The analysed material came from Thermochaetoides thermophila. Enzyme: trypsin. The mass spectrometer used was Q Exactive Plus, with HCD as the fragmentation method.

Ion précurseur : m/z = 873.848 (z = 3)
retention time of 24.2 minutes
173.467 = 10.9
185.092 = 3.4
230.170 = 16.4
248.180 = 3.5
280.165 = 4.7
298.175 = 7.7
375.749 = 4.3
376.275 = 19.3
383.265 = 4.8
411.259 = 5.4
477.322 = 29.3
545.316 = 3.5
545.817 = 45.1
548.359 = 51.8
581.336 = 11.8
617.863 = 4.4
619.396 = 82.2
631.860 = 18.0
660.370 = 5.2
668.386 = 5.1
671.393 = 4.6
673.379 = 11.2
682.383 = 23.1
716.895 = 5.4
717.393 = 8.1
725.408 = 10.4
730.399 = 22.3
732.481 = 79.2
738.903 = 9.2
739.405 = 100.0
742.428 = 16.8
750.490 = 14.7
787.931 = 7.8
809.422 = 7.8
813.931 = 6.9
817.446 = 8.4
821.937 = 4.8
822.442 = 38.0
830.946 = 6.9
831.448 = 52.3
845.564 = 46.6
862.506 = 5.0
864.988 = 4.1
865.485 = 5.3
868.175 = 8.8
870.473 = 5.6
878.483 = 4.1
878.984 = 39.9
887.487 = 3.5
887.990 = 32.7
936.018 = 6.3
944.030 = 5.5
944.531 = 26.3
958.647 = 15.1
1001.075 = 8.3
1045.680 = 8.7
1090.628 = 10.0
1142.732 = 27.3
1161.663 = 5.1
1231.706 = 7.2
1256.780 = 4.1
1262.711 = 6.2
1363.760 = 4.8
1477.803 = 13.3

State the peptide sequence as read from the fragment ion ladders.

The precursor's neutral mass is 2618.522 Da, given m/z 873.848 and charge 3+.

For the y series, read from the C-terminus and start from water plus a proton (19.018):
y1 376.275: +357.257 = K(+229.16)
y2 477.322: +101.047 = T
y3 548.359: +71.037 = A
y4 619.396: +71.037 = A
y5 732.481: +113.085 = L/I
y6 845.564: +113.083 = L/I
y7 958.647: +113.083 = L/I
y8 1045.680: +87.033 = S
y9 1142.732: +97.052 = P
y10 1256.780: +114.048 = N
Intact peptide (MH+) less the final y ion: 1362.75 = an open gap

With a proton (1.007) as the starting point, the b ladder from the N-terminus reads:
b2 750.490: +749.483 = tentatively K(+229.16) + Y, after taking off the terminal +229.16, order unknown
b 1090.628: +340.138 = an open gap
b 1161.663: +71.035 = A
b 1262.711: +101.048 = T
b 1363.760: +101.049 = T
b 1477.803: +114.043 = N

The steps fix {749.483}{340.138}ATTNPSLLLAATK[TMT6plex], where a mass stands for residues that they leave open. I and L are not distinguished.

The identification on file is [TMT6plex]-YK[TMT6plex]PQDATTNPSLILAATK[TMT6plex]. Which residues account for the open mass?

[TMT6plex]-YK[TMT6plex] accounts for the 749.483 gap (calc. 749.484).
PQD accounts for the 340.138 gap (calc. 340.138).
Whole peptide: calculated 2618.525 Da, measured 2618.522.

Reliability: very strong
Peaks accounted for: 185.09 (internal PS) | 230.17 (cleaved tag) | 280.17 (internal PSL-H2O) | 298.18 (internal PSL) | 375.75 (b2++) | 376.28 (y1) | 411.26 (internal PSLI) | 477.32 (y2) | 545.82 (b5++) | 548.36 (y3) | 581.34 (b6++) | 619.40 (y4) | 631.86 (b7++) | 673.38 (b8-H2O++) | 682.38 (b8++) | 730.40 (b9-H2O++) | 732.48 (y5) | 739.41 (b9++) | 750.49 (b2) | 787.93 (b10++) | 822.44 (b11-H2O++) | 831.45 (b11++) | 845.56 (y6) | 868.18 (precursor-NH3+++) | 878.48 (y15-NH3++) | 878.98 (b12-H2O++) | 887.99 (b12++) | 936.02 (b13-NH3++) | 944.53 (b13++) | 958.65 (y7) | 1001.08 (b14++) | 1045.68 (y8) | 1090.63 (b5) | 1142.73 (y9) | 1161.66 (b6) | 1256.78 (y10) | 1262.71 (b7) | 1363.76 (b8) | 1477.80 (b9)